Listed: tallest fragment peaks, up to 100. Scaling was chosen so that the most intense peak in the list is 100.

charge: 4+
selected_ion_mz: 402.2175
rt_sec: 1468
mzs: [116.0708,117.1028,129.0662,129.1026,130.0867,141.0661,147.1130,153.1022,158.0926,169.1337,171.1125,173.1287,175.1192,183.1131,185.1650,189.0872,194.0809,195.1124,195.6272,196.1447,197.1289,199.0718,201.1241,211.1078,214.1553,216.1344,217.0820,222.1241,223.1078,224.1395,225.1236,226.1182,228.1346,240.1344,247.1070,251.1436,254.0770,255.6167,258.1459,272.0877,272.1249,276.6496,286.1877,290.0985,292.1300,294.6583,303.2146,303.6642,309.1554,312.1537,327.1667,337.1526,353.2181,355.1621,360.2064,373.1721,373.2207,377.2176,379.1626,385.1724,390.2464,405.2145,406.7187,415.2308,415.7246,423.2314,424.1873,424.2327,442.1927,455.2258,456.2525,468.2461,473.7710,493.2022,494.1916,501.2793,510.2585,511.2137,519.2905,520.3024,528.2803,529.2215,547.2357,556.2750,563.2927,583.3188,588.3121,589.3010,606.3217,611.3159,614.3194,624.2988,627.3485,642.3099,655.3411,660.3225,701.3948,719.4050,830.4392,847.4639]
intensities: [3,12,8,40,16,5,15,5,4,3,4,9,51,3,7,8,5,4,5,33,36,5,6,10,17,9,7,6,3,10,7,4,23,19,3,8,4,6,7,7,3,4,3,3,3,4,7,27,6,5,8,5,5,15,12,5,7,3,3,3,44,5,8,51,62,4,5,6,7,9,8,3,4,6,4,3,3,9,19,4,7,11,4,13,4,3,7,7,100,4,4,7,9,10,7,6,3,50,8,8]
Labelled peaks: y1-NH3 158.0926, internal SL-CO 173.1287, y1 175.1192, internal SL-H2O 183.1131, internal SE-CO 189.0872, y3²⁺ 195.6272, internal SE-H2O 199.0718, internal SL 201.1241, internal SK 216.1344, internal SE 217.0820, internal VQ 228.1346, b2-H2O 240.1344, y4-H2O²⁺ 251.1436, b2 258.1459, internal DSS-H2O 272.0877, y2-NH3 286.1877, internal DSS 290.0985, y5-H2O²⁺ 294.6583, y2 303.2146, y5²⁺ 303.6642, b3-H2O 355.1621, y6²⁺ 360.2064, b3 373.1721, y3-NH3 373.2207, y3 390.2464, y7-H2O²⁺ 415.2308, y7-NH3²⁺ 415.7246, y7²⁺ 424.2327, b4-H2O 442.1927, y8²⁺ 473.7710, y4-H2O 501.2793, y4 519.2905, b5-H2O 529.2215, b5 547.2357, y5-H2O 588.3121, y5-NH3 589.3010, y5 606.3217, b6-H2O 642.3099, b6 660.3225, y6-H2O 701.3948, y6 719.4050, y7-NH3 830.4392, y7 847.4639
Putative IDs:
* EKDSSLVQLSESKR (prob. 99%)
Backbone bonds with an ion: 11 of 13; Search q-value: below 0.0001; Protein: Calcium-binding and coiled-coil domain-containing protein 1 (CALCOCO1, Q9P1Z2); Position in protein: 457-470; Species: Homo sapiens; Measured neutral mass: 1604.841 Da; Order not fixed by the main ion series: E1-K2

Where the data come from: Origin (species): Homo sapiens. Experimental condition: strain: Flp-In T-REx HEK293; material: cell lysate; genotype: stable expression of EGFP-CALCOCO1; treatment: bait: EGFP-CALCOCO1; extract: GFP immunoprecipitate. The proteins were cleaved with trypsin. Spectra from Q Exactive, fragmentation method HCD.